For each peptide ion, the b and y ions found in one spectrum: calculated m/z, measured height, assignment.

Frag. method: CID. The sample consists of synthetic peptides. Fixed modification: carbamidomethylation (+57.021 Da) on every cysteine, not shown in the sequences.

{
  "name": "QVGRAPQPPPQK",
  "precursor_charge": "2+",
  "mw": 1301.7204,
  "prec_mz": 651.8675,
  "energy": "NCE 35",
  "peakList": [[372.224,10,"y3"],[417.733,2,"b8²⁺"],[441.257,3,"b4"],[466.259,6,"b9²⁺"],[469.277,16,"y4"],[509.793,1,"y9²⁺"],[512.294,5,"b5"],[514.785,2,"b10²⁺"],[538.304,6,"y10²⁺"],[566.330,100,"y5"],[578.815,16,"b11²⁺"],[587.838,9,"y11²⁺"],[609.347,3,"b6"],[737.405,98,"b7"],[791.441,6,"y7"],[834.458,10,"b8"],[862.478,4,"y8"],[931.511,4,"b9"],[1075.601,6,"y10"],[1156.622,4,"b11"],[1174.669,2,"y11"]]
}

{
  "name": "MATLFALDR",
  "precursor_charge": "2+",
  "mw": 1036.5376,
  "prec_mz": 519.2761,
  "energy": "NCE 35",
  "peakList": [[474.267,4,"y4"],[621.336,100,"y5"],[734.420,4,"y6"],[835.467,7,"y7"]]
}

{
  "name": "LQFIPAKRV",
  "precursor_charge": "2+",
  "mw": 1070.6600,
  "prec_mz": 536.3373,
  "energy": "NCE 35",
  "peakList": [[242.150,11,"b2"],[274.187,1,"y2"],[285.690,5,"y5²⁺"],[342.232,3,"y6²⁺"],[389.218,27,"b3"],[402.282,1,"y3"],[415.766,10,"y7²⁺"],[473.319,2,"y4"],[477.798,6,"b8²⁺"],[479.795,1,"y8²⁺"],[502.302,15,"b4"],[570.372,100,"y5"],[683.456,25,"y6"],[830.525,13,"y7"]]
}

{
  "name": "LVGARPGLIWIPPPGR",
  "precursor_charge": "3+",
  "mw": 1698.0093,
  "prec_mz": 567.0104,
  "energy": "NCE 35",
  "peakList": [[213.160,1,"b2"],[262.153,13,"y5²⁺"],[318.695,2,"y6²⁺"],[329.193,1,"y3"],[411.735,1,"y7²⁺"],[426.246,4,"y4"],[439.285,2,"b9²⁺"],[523.299,71,"y5"],[524.819,14,"y9²⁺"],[532.324,29,"b10²⁺"],[588.866,100,"b11²⁺"],[636.383,3,"y6"],[637.393,3,"b12²⁺"],[743.936,11,"y14²⁺"],[764.478,1,"b8"],[877.562,4,"b9"],[1063.641,5,"b10"],[1176.725,5,"b11"]]
}